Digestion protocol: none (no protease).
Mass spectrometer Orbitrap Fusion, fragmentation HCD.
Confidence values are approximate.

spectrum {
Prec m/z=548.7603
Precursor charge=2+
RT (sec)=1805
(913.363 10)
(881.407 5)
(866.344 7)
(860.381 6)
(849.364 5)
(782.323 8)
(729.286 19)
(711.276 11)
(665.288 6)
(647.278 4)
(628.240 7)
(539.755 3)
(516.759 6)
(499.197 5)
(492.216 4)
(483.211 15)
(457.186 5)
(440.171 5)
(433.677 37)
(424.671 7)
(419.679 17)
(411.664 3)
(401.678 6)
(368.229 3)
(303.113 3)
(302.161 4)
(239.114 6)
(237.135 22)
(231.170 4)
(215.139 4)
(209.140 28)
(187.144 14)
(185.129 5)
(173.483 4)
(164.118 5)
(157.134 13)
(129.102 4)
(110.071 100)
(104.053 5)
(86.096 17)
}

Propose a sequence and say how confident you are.
HVM(+15.99)DETHVI - 0.99

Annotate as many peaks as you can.
m/z 86.10: immonium L/I
m/z 104.05: immonium M
m/z 110.07: immonium H
m/z 209.14: a2
m/z 231.17: y2
m/z 237.14: b2
m/z 239.11: internal-TH
m/z 368.23: y3
m/z 424.67: b7-18^2+
m/z 433.68: b7^2+
m/z 483.21: b8^2+
m/z 499.20: b4
m/z 516.76: parent-64^2+
m/z 539.76: parent-18^2+
m/z 628.24: b5
m/z 665.29: b6-64
m/z 711.28: b6-18
m/z 729.29: b6
m/z 860.38: y7
m/z 866.34: b7

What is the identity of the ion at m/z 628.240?
For m/z 628.240, the assignment is b5: the first 5 residues (HVMDE), charge 1+.

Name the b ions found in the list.
b2, b4, b5, b6, b7 and b8.

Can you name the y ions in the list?
y2, y3 and y7.

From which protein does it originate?
Actin-related protein 6 (ACTR6, Q9GZN1), residues 194 to 202.